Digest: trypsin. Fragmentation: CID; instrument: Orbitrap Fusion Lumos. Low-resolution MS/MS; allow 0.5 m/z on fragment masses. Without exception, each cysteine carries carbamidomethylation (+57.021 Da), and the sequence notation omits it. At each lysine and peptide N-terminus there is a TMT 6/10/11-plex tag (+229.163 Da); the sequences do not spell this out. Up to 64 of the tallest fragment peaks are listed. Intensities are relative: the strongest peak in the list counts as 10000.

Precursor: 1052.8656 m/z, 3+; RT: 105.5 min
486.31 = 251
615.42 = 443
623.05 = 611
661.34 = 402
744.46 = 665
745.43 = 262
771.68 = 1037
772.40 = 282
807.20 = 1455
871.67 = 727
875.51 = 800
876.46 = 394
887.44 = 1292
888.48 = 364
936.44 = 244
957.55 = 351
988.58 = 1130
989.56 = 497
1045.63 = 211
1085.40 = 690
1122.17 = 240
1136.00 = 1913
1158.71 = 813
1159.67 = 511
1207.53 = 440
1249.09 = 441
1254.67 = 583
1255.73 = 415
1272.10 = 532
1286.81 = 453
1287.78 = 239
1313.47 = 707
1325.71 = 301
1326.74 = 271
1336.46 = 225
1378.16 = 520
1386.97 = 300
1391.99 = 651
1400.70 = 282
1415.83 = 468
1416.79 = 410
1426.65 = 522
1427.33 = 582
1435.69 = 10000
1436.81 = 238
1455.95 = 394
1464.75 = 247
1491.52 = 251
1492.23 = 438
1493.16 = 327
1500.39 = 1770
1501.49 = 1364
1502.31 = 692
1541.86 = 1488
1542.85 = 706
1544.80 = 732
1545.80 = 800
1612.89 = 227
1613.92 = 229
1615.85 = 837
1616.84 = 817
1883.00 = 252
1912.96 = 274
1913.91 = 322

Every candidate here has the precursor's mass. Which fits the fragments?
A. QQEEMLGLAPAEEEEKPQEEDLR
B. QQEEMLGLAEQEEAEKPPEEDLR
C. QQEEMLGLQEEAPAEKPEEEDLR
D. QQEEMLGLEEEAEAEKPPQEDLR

(C)

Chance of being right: 99%
Identified fragments: 486.31 -> b2; 615.42 -> b3; 623.05 -> y8 2+; 661.34 -> y5; 744.46 -> b4; 745.43 -> b4 M+1; 771.68 -> y11 2+; 772.40 -> y6-H2O; 807.20 -> y12 2+; 871.67 -> y13 2+; 875.51 -> b5; 876.46 -> b5 M+1; 887.44 -> y7; 888.48 -> y7 M+1; 988.58 -> b6; 989.56 -> b6 M+1; 1045.63 -> b7; 1136.00 -> b16 2+; 1158.71 -> b8; 1159.67 -> b8 M+1; 1286.81 -> b9; 1287.78 -> b9 M+1; 1313.47 -> b19 2+; 1336.46 -> y21 2+; 1415.83 -> b10; 1416.79 -> b10 M+1; 1435.69 -> b21 2+; 1541.86 -> y11; 1542.85 -> y11 M+1; 1544.80 -> b11; 1545.80 -> b11 M+1; 1612.89 -> y12; 1613.92 -> y12 M+1; 1615.85 -> b12; 1616.84 -> b12 M+1; 1912.96 -> b15; 1913.91 -> b15 M+1